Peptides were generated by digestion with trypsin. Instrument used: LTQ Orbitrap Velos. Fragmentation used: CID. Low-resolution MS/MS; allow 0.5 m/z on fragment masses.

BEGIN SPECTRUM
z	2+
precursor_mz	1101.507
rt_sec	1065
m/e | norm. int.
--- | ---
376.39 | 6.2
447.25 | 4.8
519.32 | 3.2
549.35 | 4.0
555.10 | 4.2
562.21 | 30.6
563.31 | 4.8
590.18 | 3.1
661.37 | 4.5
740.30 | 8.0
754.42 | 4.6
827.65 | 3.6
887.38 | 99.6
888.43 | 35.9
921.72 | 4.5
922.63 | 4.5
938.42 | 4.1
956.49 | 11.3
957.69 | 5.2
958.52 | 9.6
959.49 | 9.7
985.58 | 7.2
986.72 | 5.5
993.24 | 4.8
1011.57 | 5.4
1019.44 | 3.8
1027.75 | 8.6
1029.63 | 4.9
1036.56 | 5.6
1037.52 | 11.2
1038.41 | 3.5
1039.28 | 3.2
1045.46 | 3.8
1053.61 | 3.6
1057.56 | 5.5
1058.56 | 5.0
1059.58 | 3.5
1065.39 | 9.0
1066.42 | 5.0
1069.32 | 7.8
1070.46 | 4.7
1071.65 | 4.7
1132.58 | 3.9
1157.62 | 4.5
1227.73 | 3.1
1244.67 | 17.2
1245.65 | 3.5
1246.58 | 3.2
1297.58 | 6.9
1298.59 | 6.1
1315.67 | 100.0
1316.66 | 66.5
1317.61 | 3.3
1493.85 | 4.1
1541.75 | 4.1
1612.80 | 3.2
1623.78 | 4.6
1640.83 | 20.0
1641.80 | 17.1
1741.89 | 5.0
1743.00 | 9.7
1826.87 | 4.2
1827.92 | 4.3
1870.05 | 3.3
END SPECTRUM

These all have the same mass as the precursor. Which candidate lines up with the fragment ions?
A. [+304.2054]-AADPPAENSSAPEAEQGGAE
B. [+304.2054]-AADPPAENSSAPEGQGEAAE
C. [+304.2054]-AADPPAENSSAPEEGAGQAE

[+304.2054]-AADPPAENSSAPEAEQGGAE, choice A.

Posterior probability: 0.99
Peak labels: 376.39 = b(1), 447.25 = b(2), 562.21 = b(3), 563.31 = b(3) 13C, 590.18 = y(6), 661.37 = y(7), 827.65 = b(6), 887.38 = y(9), 888.43 = y(9) 13C, 938.42 = b(7)-18, 956.49 = b(7), 958.52 = y(10), 1045.46 = y(11), 1053.61 = b(8)-17, 1132.58 = y(12), 1157.62 = b(9), 1227.73 = b(10)-17, 1244.67 = b(10), 1245.65 = b(10) 13C, 1297.58 = b(11)-18, 1315.67 = b(11), 1316.66 = b(11) 13C, 1541.75 = b(13), 1612.80 = b(14), 1623.78 = y(17)-17, 1640.83 = y(17), 1641.80 = y(17) 13C, 1741.89 = b(15), 1826.87 = y(19), 1827.92 = y(19) 13C, 1870.05 = b(16)